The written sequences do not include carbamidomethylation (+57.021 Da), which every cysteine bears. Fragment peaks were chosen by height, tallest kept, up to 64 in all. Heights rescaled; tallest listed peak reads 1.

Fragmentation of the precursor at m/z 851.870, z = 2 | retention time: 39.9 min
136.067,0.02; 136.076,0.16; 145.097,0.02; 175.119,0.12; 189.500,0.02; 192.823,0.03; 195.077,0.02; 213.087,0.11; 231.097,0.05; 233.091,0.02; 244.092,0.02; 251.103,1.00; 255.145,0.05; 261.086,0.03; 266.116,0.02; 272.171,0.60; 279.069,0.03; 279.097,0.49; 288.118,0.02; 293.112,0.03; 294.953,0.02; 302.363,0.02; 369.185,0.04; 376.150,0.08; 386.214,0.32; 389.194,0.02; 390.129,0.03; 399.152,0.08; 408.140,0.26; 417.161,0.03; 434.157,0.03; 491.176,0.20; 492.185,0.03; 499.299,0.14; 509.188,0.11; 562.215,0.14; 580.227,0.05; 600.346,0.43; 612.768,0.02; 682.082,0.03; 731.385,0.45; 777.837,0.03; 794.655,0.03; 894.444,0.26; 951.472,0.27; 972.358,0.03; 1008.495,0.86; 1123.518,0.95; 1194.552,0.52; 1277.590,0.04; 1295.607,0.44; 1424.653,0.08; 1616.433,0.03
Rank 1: DYETADGGYMTLNPR
Match confidence: 99%
Calculated monoisotopic mass: 1701.7305 Da | Bond coverage: 13 of 14 | Order not shown by the fragments: D1-Y2
Labelled peaks:
y1 175.12
y2 272.17
y3 386.21
y4 499.30
y5 600.35
y6 731.39
y7 894.44
y8 951.47
y9 1008.50
y10 1123.52
y11 1194.55
y12 1295.61
y13 1424.65
b2 279.10
b3 408.14
b4 509.19
b5 580.23
b9 972.36
y2-NH3 255.15
y3-NH3 369.19
y12-H2O 1277.59
b2-H2O 261.09
b3-H2O 390.13
b4-H2O 491.18
b5-H2O 562.22
a2 251.10
int ET-H2O 213.09
int ET 231.10
int ADG 244.09
int TAD 288.12
int YE 293.11
int ETAD 417.16
immonium Y 136.08

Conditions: The sample was sourced from Homo sapiens. The experiment used HCD for fragmentation.